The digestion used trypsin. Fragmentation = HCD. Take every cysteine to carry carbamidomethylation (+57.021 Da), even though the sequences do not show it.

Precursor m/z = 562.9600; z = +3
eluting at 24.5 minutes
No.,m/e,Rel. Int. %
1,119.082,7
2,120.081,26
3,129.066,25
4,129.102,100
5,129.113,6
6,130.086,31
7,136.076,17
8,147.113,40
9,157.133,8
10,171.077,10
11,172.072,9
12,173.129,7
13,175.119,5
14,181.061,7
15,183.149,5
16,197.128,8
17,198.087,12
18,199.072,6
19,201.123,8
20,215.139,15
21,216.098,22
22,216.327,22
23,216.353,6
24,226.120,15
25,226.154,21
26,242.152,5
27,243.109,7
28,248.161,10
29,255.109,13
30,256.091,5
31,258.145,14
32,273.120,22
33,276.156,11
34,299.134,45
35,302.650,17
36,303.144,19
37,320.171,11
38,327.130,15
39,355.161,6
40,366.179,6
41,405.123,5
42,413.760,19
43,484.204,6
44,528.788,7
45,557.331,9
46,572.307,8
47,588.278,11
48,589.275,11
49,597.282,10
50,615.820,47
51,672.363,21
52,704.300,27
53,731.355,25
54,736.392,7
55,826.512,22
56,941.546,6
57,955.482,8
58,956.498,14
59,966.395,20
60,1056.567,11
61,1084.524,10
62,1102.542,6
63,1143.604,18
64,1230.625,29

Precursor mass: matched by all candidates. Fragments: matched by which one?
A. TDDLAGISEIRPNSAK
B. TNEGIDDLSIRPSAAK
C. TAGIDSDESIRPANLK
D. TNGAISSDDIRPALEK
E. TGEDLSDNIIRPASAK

Answer: D

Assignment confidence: 0.99
Peak identities:
129.102,y1-18
129.113,immonium R
130.086,y1-17
147.113,y1
198.087,b2-18
199.072,b2-17
216.098,b2
242.152,int. GAI
243.109,int. NGA
255.109,b3-18
256.091,b3-17
258.145,y2-18
273.120,b3
276.156,y2
327.130,b4-17
405.123,int. SSDD
413.760,y7^2+
528.788,y9^2+
557.331,y5
572.307,y10^2+
615.820,y11^2+
672.363,y12^2+
736.392,y14^2+
826.512,y7
941.546,y8
1056.567,y9
1143.604,y10
1230.625,y11